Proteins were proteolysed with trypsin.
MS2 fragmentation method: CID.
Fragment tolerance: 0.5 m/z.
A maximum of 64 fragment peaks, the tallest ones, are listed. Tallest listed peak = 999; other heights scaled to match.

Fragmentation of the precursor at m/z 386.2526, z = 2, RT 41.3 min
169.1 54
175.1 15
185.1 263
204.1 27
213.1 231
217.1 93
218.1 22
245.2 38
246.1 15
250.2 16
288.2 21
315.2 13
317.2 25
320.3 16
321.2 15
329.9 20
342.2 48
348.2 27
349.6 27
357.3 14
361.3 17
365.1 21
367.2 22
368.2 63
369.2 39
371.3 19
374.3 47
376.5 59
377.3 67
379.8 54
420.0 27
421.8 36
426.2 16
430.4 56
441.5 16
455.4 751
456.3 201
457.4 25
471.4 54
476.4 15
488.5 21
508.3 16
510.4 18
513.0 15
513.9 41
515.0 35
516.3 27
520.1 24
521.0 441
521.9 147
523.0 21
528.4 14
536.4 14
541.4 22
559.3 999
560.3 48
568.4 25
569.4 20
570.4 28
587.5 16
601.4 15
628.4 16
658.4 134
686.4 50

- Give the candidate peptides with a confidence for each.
  IVELLGK
Confidence: 0.95

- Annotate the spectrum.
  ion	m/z
y2+	204.1
y3+	317.2
y4+	430.4
y5+	559.3
y6+	658.4
b2+	213.1
b3+	342.2
b4+	455.4
b5+	568.4
y5-H2O+	541.4
a2+	185.1
b4+ isotope	456.3
y5+ isotope	560.3